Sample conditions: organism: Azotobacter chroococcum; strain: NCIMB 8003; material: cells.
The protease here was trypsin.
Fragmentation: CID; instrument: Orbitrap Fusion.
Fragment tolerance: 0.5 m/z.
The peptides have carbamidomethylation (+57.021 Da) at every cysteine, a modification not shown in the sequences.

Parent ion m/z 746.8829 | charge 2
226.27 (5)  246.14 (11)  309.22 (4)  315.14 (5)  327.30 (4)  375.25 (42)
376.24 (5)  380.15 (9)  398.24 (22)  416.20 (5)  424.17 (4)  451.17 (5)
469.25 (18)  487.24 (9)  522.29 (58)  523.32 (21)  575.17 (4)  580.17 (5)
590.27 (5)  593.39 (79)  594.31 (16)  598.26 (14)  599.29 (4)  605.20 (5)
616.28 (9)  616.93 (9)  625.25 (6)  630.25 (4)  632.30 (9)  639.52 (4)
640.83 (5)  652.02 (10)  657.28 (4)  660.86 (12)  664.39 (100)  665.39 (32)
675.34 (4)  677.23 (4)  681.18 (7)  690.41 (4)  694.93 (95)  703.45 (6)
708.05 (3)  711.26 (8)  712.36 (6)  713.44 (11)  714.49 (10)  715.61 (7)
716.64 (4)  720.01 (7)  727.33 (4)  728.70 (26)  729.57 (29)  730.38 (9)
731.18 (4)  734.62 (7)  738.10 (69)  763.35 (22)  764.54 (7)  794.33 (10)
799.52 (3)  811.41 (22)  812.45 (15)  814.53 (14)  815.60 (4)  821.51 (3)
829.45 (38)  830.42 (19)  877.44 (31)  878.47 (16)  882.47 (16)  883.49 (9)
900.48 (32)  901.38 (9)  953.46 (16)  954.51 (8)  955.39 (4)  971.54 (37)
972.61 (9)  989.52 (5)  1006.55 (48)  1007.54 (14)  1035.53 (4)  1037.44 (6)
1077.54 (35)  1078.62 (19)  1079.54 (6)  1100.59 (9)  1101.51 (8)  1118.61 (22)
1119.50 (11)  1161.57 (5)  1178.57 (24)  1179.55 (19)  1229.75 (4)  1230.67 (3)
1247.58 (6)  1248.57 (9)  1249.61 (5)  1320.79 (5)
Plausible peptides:
* ATAATAENVAAFEAR (prob. 99%)
Theoretical neutral mass: 1491.7318 Da | Bonds covered: 11 of 14 | Precursor neutral mass: 1491.751 Da | Order not fixed by the main ion series: A1-T2, A14-R15
Fragment annotation: [(246.14, "y2"), (375.25, "y3"), (522.29, "y4"), (593.39, "y5"), (664.39, "y6"), (763.35, "y7"), (877.44, "y8"), (1006.55, "y9"), (1077.54, "y10"), (1178.57, "y11"), (1320.79, "y13"), (660.86, "y13^2"), (315.14, "b4"), (416.20, "b5"), (487.24, "b6"), (616.28, "b7"), (730.38, "b8"), (829.45, "b9"), (900.48, "b10"), (971.54, "b11"), (1118.61, "b12"), (1247.58, "b13"), (989.52, "y9-NH3"), (1161.57, "y11-NH3"), (652.02, "y13-H2O^2"), (226.27, "b3-H2O"), (398.24, "b5-H2O"), (469.25, "b6-H2O"), (598.26, "b7-H2O"), (713.44, "b8-NH3"), (811.41, "b9-H2O"), (882.47, "b10-H2O"), (953.46, "b11-H2O"), (1100.59, "b12-H2O"), (1229.75, "b13-H2O"), (738.10, "prec-H2O^2"), (376.24, "y3+i"), (523.32, "y4+i"), (594.31, "y5+i"), (599.29, "b7-H2O+i"), (665.39, "y6+i"), (731.18, "b8+i"), (764.54, "y7+i"), (830.42, "b9+i"), (878.47, "y8+i"), (901.38, "b10+i"), (972.61, "b11+i"), (1007.54, "y9+i"), (1078.62, "y10+i"), (1119.50, "b12+i"), (1179.55, "y11+i")]